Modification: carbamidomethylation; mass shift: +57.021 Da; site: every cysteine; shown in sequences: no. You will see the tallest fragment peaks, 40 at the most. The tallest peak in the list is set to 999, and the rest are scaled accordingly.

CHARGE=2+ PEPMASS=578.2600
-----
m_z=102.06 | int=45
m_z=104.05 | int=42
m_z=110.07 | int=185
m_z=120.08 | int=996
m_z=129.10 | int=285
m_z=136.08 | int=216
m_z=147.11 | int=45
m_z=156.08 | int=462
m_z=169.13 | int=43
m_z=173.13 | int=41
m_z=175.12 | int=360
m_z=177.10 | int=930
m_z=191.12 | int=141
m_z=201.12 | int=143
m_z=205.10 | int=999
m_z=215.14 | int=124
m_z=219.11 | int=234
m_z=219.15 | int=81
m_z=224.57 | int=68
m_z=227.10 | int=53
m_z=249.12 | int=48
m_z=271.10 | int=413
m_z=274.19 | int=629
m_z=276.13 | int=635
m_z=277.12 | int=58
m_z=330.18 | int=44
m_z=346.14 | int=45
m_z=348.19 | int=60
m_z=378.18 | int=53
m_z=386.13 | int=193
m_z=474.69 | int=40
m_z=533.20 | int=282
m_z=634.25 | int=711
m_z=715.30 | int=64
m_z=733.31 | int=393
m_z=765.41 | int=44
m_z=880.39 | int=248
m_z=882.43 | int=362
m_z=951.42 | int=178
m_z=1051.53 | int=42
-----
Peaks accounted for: 156.08 y_1 +H; 271.10 y_2 +D; 386.13 y_3 +D; 533.20 y_4 +F; 634.25 y_5 +T; 733.31 y_6 +V; 880.39 y_7 +F; 951.42 y_8 +A; 205.10 b_2 +GF; 276.13 b_3 +A; 715.30 y_6-18; 177.10 a_2; 173.13 internal VT-28; 191.12 internal FA-28; 201.12 internal VT; 219.11 internal FA; 249.12 internal TF; 330.18 internal FVT-18; 348.19 internal FVT; 110.07 immonium H; 120.08 immonium F
Plausible peptides:
  GFAFVTFDDH - high
Molecular formula: C55H70N12O16; Intensity explained: 74%; Measured neutral mass: 1154.505 Da

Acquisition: The biological source of the sample is Homo sapiens. Experimental condition: strain: K562; material: nuclear fraction; extract: total protein; method: nanoLC-MS/MS Q Exactive Plus, data-dependent. Fragmentation was done with HCD.